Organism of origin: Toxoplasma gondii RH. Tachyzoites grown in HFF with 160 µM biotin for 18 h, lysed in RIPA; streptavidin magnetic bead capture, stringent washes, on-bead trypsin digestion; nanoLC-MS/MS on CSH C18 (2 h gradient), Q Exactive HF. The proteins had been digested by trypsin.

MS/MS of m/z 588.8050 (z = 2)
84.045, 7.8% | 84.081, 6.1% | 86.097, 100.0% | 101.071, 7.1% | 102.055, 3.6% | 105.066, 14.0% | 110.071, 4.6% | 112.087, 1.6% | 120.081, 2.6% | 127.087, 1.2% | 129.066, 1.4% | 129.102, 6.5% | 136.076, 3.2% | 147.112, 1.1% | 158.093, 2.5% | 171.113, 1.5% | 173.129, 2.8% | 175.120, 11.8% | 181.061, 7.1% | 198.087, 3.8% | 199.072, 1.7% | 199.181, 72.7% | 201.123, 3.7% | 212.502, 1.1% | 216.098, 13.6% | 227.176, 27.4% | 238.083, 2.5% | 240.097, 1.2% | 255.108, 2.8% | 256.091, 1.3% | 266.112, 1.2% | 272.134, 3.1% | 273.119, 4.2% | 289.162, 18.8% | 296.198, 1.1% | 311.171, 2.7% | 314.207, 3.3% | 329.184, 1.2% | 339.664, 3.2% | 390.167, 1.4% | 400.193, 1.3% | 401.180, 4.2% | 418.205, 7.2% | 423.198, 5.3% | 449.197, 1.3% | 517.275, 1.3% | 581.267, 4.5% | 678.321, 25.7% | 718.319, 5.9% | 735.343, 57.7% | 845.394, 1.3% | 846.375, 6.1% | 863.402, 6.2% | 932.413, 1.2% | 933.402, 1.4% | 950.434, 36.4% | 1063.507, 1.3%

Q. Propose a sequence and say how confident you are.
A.
- LLSQGPYENR	almost certain

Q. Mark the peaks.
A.
175.120  y1
289.162  y2
418.205  y3
581.267  y4
678.321  y5
339.664  y5++
735.343  y6
863.402  y7
950.434  y8
227.176  b2
314.207  b3
158.093  y1-NH3
272.134  y2-NH3
400.193  y3-H2O
401.180  y3-NH3
718.319  y6-NH3
845.394  y7-H2O
846.375  y7-NH3
423.198  y7-H2O++
933.402  y8-NH3
296.198  b3-H2O
199.181  a2
173.129  LS-CO internal
198.087  SQ-H2O internal
201.123  LS internal
216.098  SQ internal
255.108  SQG-H2O internal
273.119  SQG internal
311.171  LSQ-H2O internal
329.184  LSQ internal
390.167  PYE internal
84.045  immonium E-H2O
86.097  immonium L/I
101.071  immonium Q
102.055  immonium E
112.087  immonium R-NH3
136.076  immonium Y

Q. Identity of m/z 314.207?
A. Ion b3 is the peak at m/z 314.207: the first 3 residues (LLS), charge 1+.

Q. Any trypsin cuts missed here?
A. It has none.